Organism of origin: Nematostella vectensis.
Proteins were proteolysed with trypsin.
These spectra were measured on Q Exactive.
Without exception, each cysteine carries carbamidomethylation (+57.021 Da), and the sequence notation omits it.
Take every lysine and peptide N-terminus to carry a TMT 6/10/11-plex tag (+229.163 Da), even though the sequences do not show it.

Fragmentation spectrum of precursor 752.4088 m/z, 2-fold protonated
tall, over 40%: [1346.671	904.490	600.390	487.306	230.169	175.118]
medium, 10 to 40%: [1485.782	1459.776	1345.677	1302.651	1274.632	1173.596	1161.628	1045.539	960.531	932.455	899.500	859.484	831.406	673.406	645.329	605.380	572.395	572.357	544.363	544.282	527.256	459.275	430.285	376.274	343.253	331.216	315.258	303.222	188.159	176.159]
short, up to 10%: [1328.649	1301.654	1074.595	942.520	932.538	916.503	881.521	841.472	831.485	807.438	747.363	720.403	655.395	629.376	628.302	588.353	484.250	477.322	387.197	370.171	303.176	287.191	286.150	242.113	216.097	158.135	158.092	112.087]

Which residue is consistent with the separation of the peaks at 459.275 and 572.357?
Observed difference: 113.082. Matching residue: leucine or isoleucine (L/I). Residue mass: 113.084.

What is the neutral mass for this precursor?
Neutral mass: 1502.803 Da; formula: (m/z − 1.00728) × 2.

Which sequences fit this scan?
TQLTWTPGSQR (near certain, 99%)

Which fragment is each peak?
{"imm R-NH3": 112.087, "y1-NH3+": 158.092, "y1+": 175.118, "whole tag": 230.169, "int(PGS)": 242.113, "y2-NH3+": 286.150, "y2+": 303.176, "a1+": 303.222, "b1+": 331.216, "int(PGSQ)": 370.171, "b2+": 459.275, "y5-NH3+": 527.256, "y5+": 544.282, "a3+": 544.363, "b3+": 572.357, "y6-NH3+": 628.302, "y6+": 645.329, "b4-H2O+": 655.395, "b4+": 673.406, "y7+": 831.406, "a5+": 831.485, "b5-H2O+": 841.472, "b5+": 859.484, "y8+": 932.455, "a6+": 932.538, "b6-H2O+": 942.520, "b6+": 960.531, "y9+": 1045.539, "y10+": 1173.596}

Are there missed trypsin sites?
There are none.

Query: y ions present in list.
y1, y2, y5, y6, y7, y8, y9 and y10.